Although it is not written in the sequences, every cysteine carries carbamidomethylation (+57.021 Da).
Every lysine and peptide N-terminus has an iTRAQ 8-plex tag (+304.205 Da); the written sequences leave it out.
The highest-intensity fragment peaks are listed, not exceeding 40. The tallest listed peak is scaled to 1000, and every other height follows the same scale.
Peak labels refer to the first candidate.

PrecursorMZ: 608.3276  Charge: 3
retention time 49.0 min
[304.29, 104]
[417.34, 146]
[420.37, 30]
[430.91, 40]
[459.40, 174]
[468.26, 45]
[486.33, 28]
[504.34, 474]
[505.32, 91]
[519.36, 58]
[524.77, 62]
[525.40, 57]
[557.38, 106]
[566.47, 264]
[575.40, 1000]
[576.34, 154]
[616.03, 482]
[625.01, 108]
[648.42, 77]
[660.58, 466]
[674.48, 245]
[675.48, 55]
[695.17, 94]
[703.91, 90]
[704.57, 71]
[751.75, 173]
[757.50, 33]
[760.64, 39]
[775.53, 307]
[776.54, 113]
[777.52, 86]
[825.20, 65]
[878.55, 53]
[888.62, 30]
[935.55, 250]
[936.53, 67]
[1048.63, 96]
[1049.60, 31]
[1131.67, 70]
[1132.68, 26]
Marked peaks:
y2	304.29
y3	417.34
y4	504.34
y5	575.40
y6	674.48
y7	775.53
y8	888.62
b1	420.37
b2	519.36
b3	648.42
b5	878.55
b6	935.55
b7	1048.63
b7^2	524.77
b9^2	625.01
b10^2	660.58
b11^2	703.91
b12^2	760.64
b13^2	825.20
y4-H2O	486.33
y5-H2O	557.38
y7-H2O	757.50
b8-H2O	1131.67
b8-H2O^2	566.47
b9-H2O^2	616.03
b11-H2O^2	695.17
b12-H2O^2	751.75
y4 isotope	505.32
y5 isotope	576.34
y6 isotope	675.48
y7 isotope	776.54
b6 isotope	936.53
b7 isotope	1049.60
b8-H2O isotope	1132.68
Peptide call: DVEETGITVASLER (confident)
PTMs: only the fixed ones; Molecular formula: C70[13C]7H131N20[15N]O29; Backbone bonds with an ion: 12 of 13

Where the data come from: The sample derives from Rattus rattus. Proteolytic enzyme: trypsin. MS instrument: LTQ Orbitrap Velos | fragmentation: CID. Low-resolution MS/MS; allow 0.5 m/z on fragment masses.